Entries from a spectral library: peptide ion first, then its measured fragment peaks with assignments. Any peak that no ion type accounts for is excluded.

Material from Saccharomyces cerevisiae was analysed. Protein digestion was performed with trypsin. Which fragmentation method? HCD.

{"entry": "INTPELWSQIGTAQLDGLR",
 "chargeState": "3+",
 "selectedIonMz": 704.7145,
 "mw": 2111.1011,
 "ions": [[143.119,5,"IG-CO internal"],[159.093,20,"immonium W"],[171.114,5,"IG internal"],[175.120,12,"y1+"],[199.110,5,"TP internal"],[200.105,5,"AQ internal"],[200.141,4,"a2+"],[211.110,6,"b2-NH3+"],[216.100,23,"NT internal"],[227.105,12,"PE internal"],[228.136,31,"b2+"],[300.174,4,"LW internal"],[329.186,19,"b3+"],[340.190,17,"PEL internal"],[345.228,37,"y3+"],[456.754,5,"y9-H2O++"],[460.256,21,"y4+"],[513.295,6,"y10-H2O++"],[515.267,4,"LWSQ internal"],[526.272,12,"PELW internal"],[537.272,7,"b5-H2O+"],[555.284,7,"b5+"],[573.342,28,"y5+"],[577.327,4,"y11-H2O++"],[650.358,16,"b6-H2O+"],[668.368,12,"b6+"],[684.378,6,"y6-NH3+"],[701.401,33,"y6+"],[741.365,10,"PELWSQ internal"],[772.440,25,"y7+"],[836.440,11,"b7-H2O+"],[854.450,13,"b7+"],[873.488,21,"y8+"],[883.473,6,"y16-H2O++"],[912.499,23,"y9-H2O+"],[923.472,5,"b8-H2O+"],[930.510,100,"y9+"],[1025.585,9,"y10-H2O+"],[1043.595,26,"y10+"],[1051.534,9,"b9-H2O+"],[1069.542,8,"b9+"],[1240.678,6,"y12-H2O+"],[1258.687,6,"y12+"],[1426.756,4,"y13-H2O+"]]}
How sure: very strong

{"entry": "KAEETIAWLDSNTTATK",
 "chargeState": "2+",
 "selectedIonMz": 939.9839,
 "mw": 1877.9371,
 "ions": [[129.103,54,"y1-H2O+"],[147.114,30,"y1+"],[248.163,24,"y2+"],[319.201,17,"y3+"],[329.186,13,"b3+"],[420.249,18,"y4+"],[458.229,13,"b4+"],[541.267,16,"b5-H2O+"],[559.279,22,"b5+"],[644.370,15,"a6+"],[654.352,18,"b6-H2O+"],[672.363,39,"b6+"],[722.375,34,"y7+"],[743.401,42,"b7+"],[837.403,42,"y8+"],[929.481,31,"b8+"],[930.979,24,"precursor-H2O++"],[931.479,35,"precursor-NH3++"],[950.487,50,"y9+"],[1042.568,15,"b9+"],[1136.570,81,"y10+"],[1157.585,14,"b10+"],[1207.606,100,"y11+"],[1320.691,29,"y12+"],[1421.741,21,"y13+"]]}
How sure: very strong